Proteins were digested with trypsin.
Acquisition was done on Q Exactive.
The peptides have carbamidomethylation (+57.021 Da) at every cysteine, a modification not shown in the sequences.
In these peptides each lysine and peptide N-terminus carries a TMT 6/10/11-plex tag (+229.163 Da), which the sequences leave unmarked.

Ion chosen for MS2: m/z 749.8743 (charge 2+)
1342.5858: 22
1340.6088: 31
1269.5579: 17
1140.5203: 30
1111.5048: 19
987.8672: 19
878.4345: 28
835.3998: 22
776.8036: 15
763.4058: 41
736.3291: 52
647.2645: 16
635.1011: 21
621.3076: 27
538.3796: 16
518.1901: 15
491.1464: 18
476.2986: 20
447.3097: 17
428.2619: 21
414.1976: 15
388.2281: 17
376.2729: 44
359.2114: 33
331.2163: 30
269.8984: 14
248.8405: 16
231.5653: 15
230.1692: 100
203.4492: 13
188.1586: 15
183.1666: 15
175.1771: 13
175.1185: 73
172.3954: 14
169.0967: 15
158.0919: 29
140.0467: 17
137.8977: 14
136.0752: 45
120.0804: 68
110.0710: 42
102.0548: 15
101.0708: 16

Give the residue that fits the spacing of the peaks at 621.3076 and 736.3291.
The peaks are 115.0215 apart, matching aspartate (D) with residue mass 115.0269.

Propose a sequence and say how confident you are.
EFDDVFENVR
ID confidence: secure, 99%

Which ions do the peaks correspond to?
102.0548 [Imm-E], 120.0804 [Imm-F], 158.0919 [y1-NH3+], 175.1185 [y1+], 230.1692 [tag ion], 331.2163 [a1+], 359.2114 [b1+], 388.2281 [y3+], 621.3076 [b3+], 736.3291 [b4+], 763.4058 [y6+], 835.3998 [b5+], 878.4345 [y7+], 1111.5048 [b7+], 1140.5203 [y9+]

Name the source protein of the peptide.
Major facilitator superfamily (MFS) profile domain-containing protein (NEMVEDRAFT_v1g165851, A7S356), residues 22 to 31.

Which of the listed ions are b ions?
b1, b3, b4, b5 and b7.